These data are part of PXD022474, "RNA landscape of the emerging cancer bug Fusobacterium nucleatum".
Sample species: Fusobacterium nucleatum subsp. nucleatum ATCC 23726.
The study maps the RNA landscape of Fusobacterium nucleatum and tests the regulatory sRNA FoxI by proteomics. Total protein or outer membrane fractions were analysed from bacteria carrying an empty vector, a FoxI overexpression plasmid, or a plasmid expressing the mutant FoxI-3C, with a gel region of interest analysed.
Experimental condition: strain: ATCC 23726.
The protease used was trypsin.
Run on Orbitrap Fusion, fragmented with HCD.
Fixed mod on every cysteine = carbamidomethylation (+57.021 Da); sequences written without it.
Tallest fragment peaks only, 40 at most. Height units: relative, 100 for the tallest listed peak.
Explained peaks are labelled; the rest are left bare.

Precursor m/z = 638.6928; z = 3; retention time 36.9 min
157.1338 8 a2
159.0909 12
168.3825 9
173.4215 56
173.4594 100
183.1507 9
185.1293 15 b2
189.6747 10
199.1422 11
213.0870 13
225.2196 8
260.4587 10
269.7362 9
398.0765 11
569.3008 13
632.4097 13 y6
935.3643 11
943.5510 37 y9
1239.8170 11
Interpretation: IALANDLM(+15.99)LPDVALLSTK [low]
Precursor neutral mass: 1913.057 Da